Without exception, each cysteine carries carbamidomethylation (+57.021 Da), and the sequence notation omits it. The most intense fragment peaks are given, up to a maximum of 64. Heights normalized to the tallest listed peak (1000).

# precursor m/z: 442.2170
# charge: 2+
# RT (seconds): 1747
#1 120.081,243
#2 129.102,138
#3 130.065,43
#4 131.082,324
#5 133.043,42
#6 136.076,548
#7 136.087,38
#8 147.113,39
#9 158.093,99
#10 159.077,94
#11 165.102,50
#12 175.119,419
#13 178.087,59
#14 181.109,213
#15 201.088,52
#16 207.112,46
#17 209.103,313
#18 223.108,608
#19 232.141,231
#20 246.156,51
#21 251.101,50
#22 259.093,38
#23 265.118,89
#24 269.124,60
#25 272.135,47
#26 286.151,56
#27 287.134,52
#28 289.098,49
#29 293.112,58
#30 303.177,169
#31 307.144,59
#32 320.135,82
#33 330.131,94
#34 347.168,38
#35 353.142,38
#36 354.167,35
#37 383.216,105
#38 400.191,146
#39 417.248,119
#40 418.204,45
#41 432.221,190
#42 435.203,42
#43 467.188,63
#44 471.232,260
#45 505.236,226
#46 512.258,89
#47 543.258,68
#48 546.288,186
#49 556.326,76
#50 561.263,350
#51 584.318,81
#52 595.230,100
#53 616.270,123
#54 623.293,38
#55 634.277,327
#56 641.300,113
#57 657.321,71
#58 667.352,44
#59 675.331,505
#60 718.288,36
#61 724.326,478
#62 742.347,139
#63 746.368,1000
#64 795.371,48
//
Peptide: HAEELER
Estimated confidence: firm
Modified residues: none
Calculated monoisotopic mass: 882.4195 Da
Mass error: -0.1 ppm
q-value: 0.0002
Protein: Signal recognition particle subunit SRP68 (SRP68, Q9UHB9)
Residues the ladder does not order: L5-E6
Peaks accounted for: 158.093 = y1-NH3+ | 175.119 = y1+ | 181.109 = a2+ | 209.103 = b2+ | 286.151 = y2-H2O+ | 287.134 = y2-NH3+ | 320.135 = b3-H2O+ | 330.131 = AEE internal | 417.248 = y3+ | 467.188 = b4+ | 546.288 = y4+ | 657.321 = y5-H2O+ | 675.331 = y5+ | 746.368 = y6+

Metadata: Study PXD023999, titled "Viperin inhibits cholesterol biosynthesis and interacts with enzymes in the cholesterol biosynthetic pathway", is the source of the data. The biological source of the sample is Homo sapiens. Digested with trypsin. Instrument: Orbitrap Fusion, HCD.